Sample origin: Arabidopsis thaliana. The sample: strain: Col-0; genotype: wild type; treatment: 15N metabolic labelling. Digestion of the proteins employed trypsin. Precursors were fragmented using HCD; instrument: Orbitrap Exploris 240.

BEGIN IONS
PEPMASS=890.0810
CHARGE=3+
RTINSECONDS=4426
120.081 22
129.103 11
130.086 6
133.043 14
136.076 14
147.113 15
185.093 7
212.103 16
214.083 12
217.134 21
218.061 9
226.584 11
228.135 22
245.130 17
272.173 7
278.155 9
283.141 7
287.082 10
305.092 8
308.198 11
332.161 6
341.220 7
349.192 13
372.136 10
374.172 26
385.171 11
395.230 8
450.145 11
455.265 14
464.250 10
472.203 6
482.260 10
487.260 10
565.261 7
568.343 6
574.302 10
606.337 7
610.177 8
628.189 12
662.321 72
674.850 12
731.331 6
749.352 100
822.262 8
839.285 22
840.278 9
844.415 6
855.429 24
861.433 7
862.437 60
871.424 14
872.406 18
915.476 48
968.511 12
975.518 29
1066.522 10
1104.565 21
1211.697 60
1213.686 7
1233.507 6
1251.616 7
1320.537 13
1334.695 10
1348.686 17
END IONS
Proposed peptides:
1) GC[+57.0215]SYC[+57.0215]PNPPLSSPFELLSPSEAMK: secure, 99%
Molecular formula: C116H178N28O38S3
Theoretical neutral mass: 2667.2019 Da
Mass error: +7.2 ppm
Explained intensity: 70%
Bonds covered: 15 of 23
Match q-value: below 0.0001
Measured neutral mass: 2667.221 Da
Residues the ladder does not order: G1-C2, Y4-C5, P6-N7, P8-S11, P13-F14, S20-E21
Annotation:
- immonium F, 120.081
- y1-H2O, 129.103
- y1-NH3, 130.086
- immonium C(cam), 133.043
- immonium Y, 136.076
- y1, 147.113
- SP internal, 185.093
- PN internal, 212.103
- PF-CO internal, 217.134
- b2, 218.061
- PF internal, 245.130
- y2, 278.155
- y5^2, 283.141
- b3-H2O, 287.082
- b3, 305.092
- PPL internal, 308.198
- SPF internal, 332.161
- y3, 349.192
- C[+57.0215]PN internal, 372.136
- PFE internal, 374.172
- PSEA internal, 385.171
- PPLS internal, 395.230
- b4-H2O, 450.145
- PPLSS internal, 482.260
- PFEL internal, 487.260
- b5-H2O, 610.177
- b5, 628.189
- y6, 662.321
- y12^2, 674.850
- y7, 749.352
- b7-NH3, 822.262
- b7, 839.285
- y8, 862.437
- y17^2, 915.476
- y9, 975.518
- y10, 1104.565
- b11, 1233.507
- b12, 1320.537
- y12, 1348.686